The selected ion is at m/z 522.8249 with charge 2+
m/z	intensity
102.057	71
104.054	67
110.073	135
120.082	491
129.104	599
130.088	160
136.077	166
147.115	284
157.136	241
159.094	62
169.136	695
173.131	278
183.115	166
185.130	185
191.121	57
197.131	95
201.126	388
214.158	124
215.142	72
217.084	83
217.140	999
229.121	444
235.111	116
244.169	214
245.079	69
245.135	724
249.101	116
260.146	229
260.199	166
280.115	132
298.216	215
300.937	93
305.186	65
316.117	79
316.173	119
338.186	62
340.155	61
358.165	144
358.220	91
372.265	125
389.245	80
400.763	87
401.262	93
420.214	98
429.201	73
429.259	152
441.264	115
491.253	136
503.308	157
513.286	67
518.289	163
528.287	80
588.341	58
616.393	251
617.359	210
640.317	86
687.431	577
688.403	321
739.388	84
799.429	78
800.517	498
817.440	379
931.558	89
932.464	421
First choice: LMIALMKPK (confidence 0.99)
Modified residues: none; Theoretical neutral mass: 1043.6235 Da; Mass error: +11.2 ppm; Explained intensity: 42%; Observed mass: 1043.635 Da; Order not fixed by the main ion series: none
Fragment matches:
104.054	M immonium
129.104	y1-H2O
130.088	y1-NH3
147.115	y1
217.140	a2
244.169	y2
245.135	b2
298.216	internal-IAL
316.173	internal-MIA
358.220	b3
372.265	y3
400.763	y7^2
401.262	a4
429.259	b4
503.308	y4
616.393	y5
687.431	y6
800.517	y7
931.558	y8

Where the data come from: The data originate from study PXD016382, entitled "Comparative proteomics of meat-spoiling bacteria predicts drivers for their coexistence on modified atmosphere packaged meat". Experimental condition: material: bacterial cells; medium: meat simulation medium; time: exponential growth phase. Proteins were cut into peptides with trypsin. Instrument = Q Exactive HF-X; fragmentation = HCD.